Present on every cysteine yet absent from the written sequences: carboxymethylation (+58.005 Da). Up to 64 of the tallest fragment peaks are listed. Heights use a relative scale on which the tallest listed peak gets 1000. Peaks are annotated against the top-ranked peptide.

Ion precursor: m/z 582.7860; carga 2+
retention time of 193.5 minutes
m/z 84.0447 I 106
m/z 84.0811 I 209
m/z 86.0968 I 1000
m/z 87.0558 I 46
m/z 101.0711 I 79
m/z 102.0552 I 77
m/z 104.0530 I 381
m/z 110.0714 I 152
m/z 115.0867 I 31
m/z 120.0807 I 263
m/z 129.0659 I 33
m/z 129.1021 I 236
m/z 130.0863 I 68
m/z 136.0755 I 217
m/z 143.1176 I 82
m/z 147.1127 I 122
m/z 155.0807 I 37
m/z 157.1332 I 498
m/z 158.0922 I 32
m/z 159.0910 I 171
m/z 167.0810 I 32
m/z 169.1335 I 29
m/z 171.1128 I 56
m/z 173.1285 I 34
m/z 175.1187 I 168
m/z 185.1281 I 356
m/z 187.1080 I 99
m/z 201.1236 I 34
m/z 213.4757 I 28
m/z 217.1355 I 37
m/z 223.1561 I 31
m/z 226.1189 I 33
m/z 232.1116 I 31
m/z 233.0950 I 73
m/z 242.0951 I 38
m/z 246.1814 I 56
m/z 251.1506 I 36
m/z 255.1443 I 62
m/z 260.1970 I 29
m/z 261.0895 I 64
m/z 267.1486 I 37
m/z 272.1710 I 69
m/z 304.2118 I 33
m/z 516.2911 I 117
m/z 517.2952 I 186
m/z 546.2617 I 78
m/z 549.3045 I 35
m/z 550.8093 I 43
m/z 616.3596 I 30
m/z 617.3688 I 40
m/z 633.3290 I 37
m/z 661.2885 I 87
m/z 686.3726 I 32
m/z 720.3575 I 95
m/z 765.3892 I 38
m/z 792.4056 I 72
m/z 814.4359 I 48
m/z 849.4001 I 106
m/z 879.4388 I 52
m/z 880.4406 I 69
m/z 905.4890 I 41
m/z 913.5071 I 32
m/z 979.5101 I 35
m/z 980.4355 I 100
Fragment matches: y1 at 147.1127 | y2 at 246.1814 | y6 at 720.3575 | y7 at 849.4001 | y8 at 980.4355 | b2 at 185.1281 | y1-H2O at 129.1021 | y1-NH3 at 130.0863 | a2 at 157.1332 | ME-CO internal at 233.0950 | ME internal at 261.0895 | immonium E-H2O at 84.0447 | immonium K-NH3 at 84.0811 | immonium L/I at 86.0968 | immonium E at 102.0552 | immonium M at 104.0530
Hits: {"ALMECALEVK": 0.99}
Mods: only the fixed ones
Explained intensity: 53%
Neutral mass: 1163.557 Da
Order not shown by the fragments: A1-L2, C5-E8

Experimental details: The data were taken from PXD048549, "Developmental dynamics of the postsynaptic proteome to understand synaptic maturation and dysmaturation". Species listed for the study: Callithrix jacchus and Mus musculus. Sample details: health: normal; time: adult; extract: postsynaptic density fraction. Enzyme used for proteolysis: trypsin. The peptide ions were fragmented by HCD; the mass spectrometer was Q Exactive HF-X.